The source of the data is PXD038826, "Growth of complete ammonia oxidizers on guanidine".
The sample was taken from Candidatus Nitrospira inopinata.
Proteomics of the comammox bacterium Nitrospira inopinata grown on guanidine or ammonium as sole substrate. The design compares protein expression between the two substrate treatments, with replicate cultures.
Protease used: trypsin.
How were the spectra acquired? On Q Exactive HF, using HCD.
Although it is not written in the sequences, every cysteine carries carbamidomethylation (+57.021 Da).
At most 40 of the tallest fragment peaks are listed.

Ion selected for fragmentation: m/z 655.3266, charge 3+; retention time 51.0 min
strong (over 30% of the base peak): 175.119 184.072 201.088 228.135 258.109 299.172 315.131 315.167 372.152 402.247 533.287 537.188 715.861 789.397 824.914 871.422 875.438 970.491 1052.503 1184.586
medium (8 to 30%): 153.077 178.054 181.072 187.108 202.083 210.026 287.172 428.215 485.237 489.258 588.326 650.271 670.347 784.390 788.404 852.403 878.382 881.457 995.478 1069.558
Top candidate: (+43.01)-HGMGQLLDVVSNHMGVAR, probability 90%
Modified residues: carbamylation on the N-terminus; Elemental formula: C81H134N28O25S2; Monoisotopic mass: 1962.9516 Da; Precursor mass error: +3.2 ppm; Matched intensity: 41%; Protein match: Similar to maltooligosyl trehalose synthase treY (treY, A0A0S4KWW6); Organism: Candidatus Nitrospira; Order not shown by the fragments: G2-L7, G15-A17
Ion assignments: 175.119 (y1) | 402.247 (y4) | 533.287 (y5) | 670.347 (y6) | 784.390 (y7) | 871.422 (y8) | 970.491 (y9) | 1069.558 (y10) | 1184.586 (y11) | 181.072 (b1) | 537.188 (b5-NH3) | 650.271 (b6-NH3) | 878.382 (b8-NH3) | 153.077 (a1) | 228.135 (internal GVA) | 299.172 (internal GQL)